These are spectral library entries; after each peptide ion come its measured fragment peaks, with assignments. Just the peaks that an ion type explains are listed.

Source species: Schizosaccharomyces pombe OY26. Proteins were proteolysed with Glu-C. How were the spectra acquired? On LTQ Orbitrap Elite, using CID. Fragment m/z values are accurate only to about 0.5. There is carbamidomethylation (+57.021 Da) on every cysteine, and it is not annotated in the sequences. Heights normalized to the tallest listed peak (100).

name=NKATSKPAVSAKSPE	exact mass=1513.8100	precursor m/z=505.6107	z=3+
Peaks
226.1	12.49 "b2-NH3"
243.1	9.55 "b2"
245.1	28.59 "y2"
296.2	5.22 "b3-H2O"
297.1	6.34 "b3-NH3"
314.2	12.01 "b3"
332.1	9.74 "y3"
397.2	3.41 "b4-H2O"
398.2	6.55 "b4-NH3"
415.2	8.15 "b4"
443.4	26.90 "y9(2+)"
449.3	7.35 "b9(2+)"
460.2	6.25 "y4"
467.9	20.17 "y14(3+)"
531.3	5.80 "y5"
592.6	18.49 "b12(2+) or y12-H2O(2+)"
601.6	49.07 "y12(2+)"
612.4	8.95 "b6-H2O"
618.3	28.88 "y6"
619.3	10.96 "y6 M+1"
630.4	13.64 "b6"
631.4	3.57 "b6 M+1"
635.9	8.62 "b13(2+)"
637.3	100.00 "y13(2+)"
717.4	11.73 "y7"
885.5	11.31 "y9"
886.5	5.34 "y9 M+1"
Chance of being right: 0.99

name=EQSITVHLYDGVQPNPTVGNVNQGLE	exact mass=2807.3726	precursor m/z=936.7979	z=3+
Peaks
672.1	27.98 "b12(2+)"
736.1	26.11 "b13(2+)"
795.5	11.02 "b7"
830.4	53.38 "y8"
831.5	15.79 "y8 M+1"
981.3	67.28 "b18-H2O(2+)"
1071.8	28.47 "b9"
1125.5	57.41 "b21(2+) or y21(2+)"
1173.3	16.29 "b22-H2O(2+)"
1176.5	35.24 "y22(2+)"
1182.3	15.96 "b22(2+)"
1331.5	38.16 "b25(2+) or y25-H2O(2+)"
1338.8	100.00 "y13"
1340.1	44.99 "y25(2+)"
1342.8	47.24 "b12"
1343.9	38.09 "b12 M+1"
1452.8	18.45 "b13-H2O"
1466.9	41.29 "y14"
1468.0	32.64 "y14 M+1"
1470.8	27.96 "b13"
1472.0	17.96 "b13 M+1"
Chance of being right: 0.99

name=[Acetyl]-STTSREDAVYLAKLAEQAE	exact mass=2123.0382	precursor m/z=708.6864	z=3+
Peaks
329.2	2.52 "y3-H2O"
347.2	2.48 "y3"
458.3	3.60 "y4-H2O"
459.3	4.12 "y4-NH3"
476.2	6.52 "y4"
495.3	2.89 "b9(2+)"
576.9	11.74 "b10(2+)"
633.6	10.72 "b11(2+)"
788.3	3.64 "y7"
789.7	18.03 "b14(2+)"
825.4	100.00 "b15(2+)"
859.4	3.87 "y8"
889.5	15.15 "b16(2+)"
953.9	30.15 "b17(2+)"
972.6	2.65 "y9"
973.6	1.46 "y9 M+1"
988.7	9.78 "b18(2+) or y18-H2O(2+)"
1152.5	9.88 "b10"
1153.6	7.17 "b10 M+1"
1265.6	3.55 "b11"
1336.7	9.84 "b12"
1337.6	7.87 "b12 M+1"
Chance of being right: 0.99

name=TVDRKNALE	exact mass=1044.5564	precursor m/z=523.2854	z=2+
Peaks
173.0	90.01 "a2"
201.0	31.15 "b2"
261.1	15.79 "y2"
316.0	13.97 "b3"
365.8	43.55 "y6(2+)"
393.1	22.38 "b7(2+)"
423.2	28.62 "y7(2+)"
449.8	100.00 "b8(2+)"
472.8	29.42 "y8(2+)"
574.3	8.02 "y5"
583.3	21.73 "b5-NH3"
584.3	8.55 "b5-NH3 M+1"
600.2	33.00 "b5"
696.4	11.42 "b6-H2O"
713.3	8.60 "y6-NH3"
714.3	29.33 "b6"
715.4	13.49 "b6 M+1"
730.4	23.12 "y6"
768.4	8.45 "b7-NH3"
785.3	48.32 "b7"
827.3	12.77 "y7-H2O"
845.4	40.17 "y7"
898.4	14.44 "b8"
899.6	10.62 "b8 M+1"
Chance of being right: 0.99